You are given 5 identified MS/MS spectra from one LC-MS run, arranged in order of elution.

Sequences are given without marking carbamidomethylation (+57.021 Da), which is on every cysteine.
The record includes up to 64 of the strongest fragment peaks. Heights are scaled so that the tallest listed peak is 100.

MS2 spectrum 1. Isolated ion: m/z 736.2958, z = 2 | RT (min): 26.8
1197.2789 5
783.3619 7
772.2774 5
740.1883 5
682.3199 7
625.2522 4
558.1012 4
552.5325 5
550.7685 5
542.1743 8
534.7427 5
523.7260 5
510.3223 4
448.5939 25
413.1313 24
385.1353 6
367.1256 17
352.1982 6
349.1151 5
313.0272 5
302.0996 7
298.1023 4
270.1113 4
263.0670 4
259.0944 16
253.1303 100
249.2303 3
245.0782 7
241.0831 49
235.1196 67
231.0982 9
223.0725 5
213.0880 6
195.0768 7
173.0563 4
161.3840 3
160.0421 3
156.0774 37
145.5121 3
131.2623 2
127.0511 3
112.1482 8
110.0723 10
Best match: EEGDEETTNDVPH
Assignment confidence: very high
PTMs: none
Elemental formula: C58H86N16O29
Source protein: Interleukin-23 subunit alpha (IL23A, Q9NPF7)
Protein's organism: Homo sapiens
Peak assignments:
  253.13 y2
  235.12 y2-18
  241.08 b2-18
  156.08 y1
  413.13 b4-18
  259.09 b2
  110.07 immonium H
  231.10 a2
  542.17 b5-18
  682.32 y6
  245.08 internal-DE
  783.36 y7
  302.10 internal-EGD
  352.20 y3
  772.28 b7-18
  173.06 internal-GD
  298.10 b3-18

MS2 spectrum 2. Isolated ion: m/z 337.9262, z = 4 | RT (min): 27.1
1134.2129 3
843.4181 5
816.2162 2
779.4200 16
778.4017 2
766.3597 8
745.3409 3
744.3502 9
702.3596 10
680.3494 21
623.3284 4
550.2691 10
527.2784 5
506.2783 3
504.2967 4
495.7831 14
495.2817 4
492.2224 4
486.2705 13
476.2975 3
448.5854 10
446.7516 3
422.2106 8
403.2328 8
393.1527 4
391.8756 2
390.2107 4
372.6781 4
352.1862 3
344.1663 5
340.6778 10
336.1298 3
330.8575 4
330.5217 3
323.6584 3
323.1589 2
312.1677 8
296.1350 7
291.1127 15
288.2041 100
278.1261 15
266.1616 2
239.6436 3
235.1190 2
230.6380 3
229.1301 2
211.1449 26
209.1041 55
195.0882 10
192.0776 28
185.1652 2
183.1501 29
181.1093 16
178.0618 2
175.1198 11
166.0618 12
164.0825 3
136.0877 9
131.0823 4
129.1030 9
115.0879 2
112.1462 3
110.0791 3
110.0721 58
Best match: SAHPLVGHM(+15.99)DLR
Assignment confidence: very high
PTMs: oxidation on M9
Elemental formula: C57H93N19O17S
Source protein: Interleukin-23 subunit alpha (IL23A, Q9NPF7)
Protein's organism: Homo sapiens
Peak assignments:
  288.20 y2
  110.07 immonium H
  680.35 y6-64
  779.42 y7-64
  278.13 b3-18
  486.27 y4-64
  175.12 y1
  340.68 y6-64(2+)
  550.27 y4
  744.35 y6
  312.17 y5-64(2+)
  403.23 y3
  422.21 y7(2+)
  296.14 b3
  527.28 y9(2+)
  344.17 y5(2+)
  843.42 y7
  390.21 y7-64(2+)
  623.33 y5-64
  131.08 a2
  495.28 y9-64(2+)
  504.30 internal-PLVGH
  372.68 y6(2+)
  506.28 b5

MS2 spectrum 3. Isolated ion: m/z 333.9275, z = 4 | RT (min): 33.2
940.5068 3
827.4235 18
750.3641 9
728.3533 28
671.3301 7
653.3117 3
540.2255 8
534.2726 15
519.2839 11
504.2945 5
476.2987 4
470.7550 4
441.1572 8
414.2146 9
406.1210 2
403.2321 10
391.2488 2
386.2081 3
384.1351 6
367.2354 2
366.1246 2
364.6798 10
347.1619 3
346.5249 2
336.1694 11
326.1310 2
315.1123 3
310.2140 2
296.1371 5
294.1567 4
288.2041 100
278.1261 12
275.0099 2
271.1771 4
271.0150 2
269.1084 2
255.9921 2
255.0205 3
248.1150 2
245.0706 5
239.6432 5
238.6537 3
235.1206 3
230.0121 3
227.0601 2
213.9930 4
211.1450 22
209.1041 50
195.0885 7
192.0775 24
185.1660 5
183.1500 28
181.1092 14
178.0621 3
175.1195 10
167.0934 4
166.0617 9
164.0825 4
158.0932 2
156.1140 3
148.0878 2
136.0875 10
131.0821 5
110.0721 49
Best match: SAHPLVGHMDLR
Assignment confidence: very high
PTMs: none
Elemental formula: C57H93N19O16S
Source protein: Interleukin-23 subunit alpha (IL23A, Q9NPF7)
Protein's organism: Homo sapiens
Peak assignments:
  288.20 y2
  209.10 internal-AH
  110.07 immonium H
  183.15 internal-PL-28
  728.35 y6
  211.15 internal-PL
  827.42 y7
  534.27 y4
  181.11 internal-AH-28
  278.13 b3-18
  336.17 y5(2+)
  519.28 y9(2+)
  364.68 y6(2+)
  403.23 y3
  175.12 y1
  414.21 y7(2+)
  441.16 internal-GHMD
  195.09 internal-GH
  671.33 y5
  384.14 internal-HMD
  131.08 a2
  504.29 internal-PLVGH
  296.14 b3
  470.76 y8(2+)
  271.18 y2-17
  167.09 internal-GH-28
  294.16 internal-VGH
  235.12 internal-HP
  940.51 y8
  386.21 y3-17
  326.13 internal-GHM
  367.24 internal-PLVG
  310.21 internal-PLV
  346.52 y9(3+)
  269.11 internal-HM
  158.09 y1-17

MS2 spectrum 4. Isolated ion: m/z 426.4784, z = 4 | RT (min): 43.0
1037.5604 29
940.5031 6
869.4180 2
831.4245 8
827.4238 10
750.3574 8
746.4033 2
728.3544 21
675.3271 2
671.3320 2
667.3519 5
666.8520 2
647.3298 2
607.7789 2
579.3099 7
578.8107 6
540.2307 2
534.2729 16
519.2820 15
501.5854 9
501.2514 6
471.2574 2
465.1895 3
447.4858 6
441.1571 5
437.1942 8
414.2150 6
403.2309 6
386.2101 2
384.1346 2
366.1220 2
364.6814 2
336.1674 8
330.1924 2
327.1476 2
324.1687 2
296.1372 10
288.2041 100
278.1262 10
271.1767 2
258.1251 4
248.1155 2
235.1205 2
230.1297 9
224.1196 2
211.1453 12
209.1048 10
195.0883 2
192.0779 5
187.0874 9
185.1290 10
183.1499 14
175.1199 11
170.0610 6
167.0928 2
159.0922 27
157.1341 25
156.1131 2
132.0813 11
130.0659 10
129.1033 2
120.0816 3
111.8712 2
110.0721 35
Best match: LAWSAHPLVGHMDLR
Assignment confidence: very high
PTMs: none
Elemental formula: C77H119N23O19S
Source protein: Interleukin-23 subunit alpha (IL23A, Q9NPF7)
Protein's organism: Homo sapiens
Peak assignments:
  288.20 y2
  110.07 immonium H
  1037.56 y9
  159.09 immonium W
  157.13 a2
  728.35 y6
  534.27 y4
  519.28 y9(2+)
  183.15 internal-PL-28
  211.15 internal-PL
  175.12 y1
  296.14 internal-SAH
  278.13 internal-SAH-18
  185.13 b2
  209.10 internal-AH
  827.42 y7
  230.13 internal-AW-28
  336.17 y5(2+)
  579.31 y10-18(2+)+i
  414.22 y7(2+)
  578.81 y10-18(2+)
  940.50 y8
  403.23 y3
  441.16 internal-GHMD
  258.13 internal-AW
  271.18 y2-17
  671.33 y5
  384.13 internal-HMD
  195.09 internal-GH
  666.85 y12(2+)
  364.68 y6(2+)
  235.12 internal-HP
  167.09 internal-GH-28

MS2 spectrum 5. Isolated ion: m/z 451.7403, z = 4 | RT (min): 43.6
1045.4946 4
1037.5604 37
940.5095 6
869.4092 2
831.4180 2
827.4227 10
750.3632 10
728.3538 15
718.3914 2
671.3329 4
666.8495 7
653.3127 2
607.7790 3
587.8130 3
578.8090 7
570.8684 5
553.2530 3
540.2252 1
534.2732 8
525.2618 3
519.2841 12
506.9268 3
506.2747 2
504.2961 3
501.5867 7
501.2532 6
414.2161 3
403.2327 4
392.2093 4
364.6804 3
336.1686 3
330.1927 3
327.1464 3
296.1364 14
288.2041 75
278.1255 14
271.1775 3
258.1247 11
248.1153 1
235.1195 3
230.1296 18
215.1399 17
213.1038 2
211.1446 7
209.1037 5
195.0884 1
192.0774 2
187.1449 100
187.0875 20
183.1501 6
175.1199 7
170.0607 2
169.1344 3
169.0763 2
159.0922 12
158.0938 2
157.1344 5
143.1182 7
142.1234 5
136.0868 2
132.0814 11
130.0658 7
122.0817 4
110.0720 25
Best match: TLAWSAHPLVGHMDLR
Assignment confidence: very high
PTMs: none
Elemental formula: C81H126N24O21S
Source protein: Interleukin-23 subunit alpha (IL23A, Q9NPF7)
Protein's organism: Homo sapiens
Peak assignments:
  187.14 a2
  288.20 y2
  1037.56 y9
  110.07 immonium H
  230.13 internal-AW-28
  215.14 b2
  728.35 y6
  296.14 internal-SAH
  278.13 internal-SAH-18
  159.09 immonium W
  519.28 y9(2+)
  258.12 internal-AW
  827.42 y7
  534.27 y4
  666.85 y12(2+)
  578.81 y10-18(2+)
  175.12 y1
  211.14 internal-PL
  183.15 internal-PL-28
  940.51 y8
  209.10 internal-AH
  403.23 y3
  392.21 y10(3+)
  671.33 y5
  235.12 internal-HP
  336.17 y5(2+)
  504.30 internal-PLVGH
  414.22 y7(2+)
  506.93 y13(3+)
  587.81 y10(2+)
  364.68 y6(2+)
  271.18 y2-17
  158.09 y1-17
  195.09 internal-GH

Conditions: The sample was prepared from Homo sapiens. Fragmented by HCD.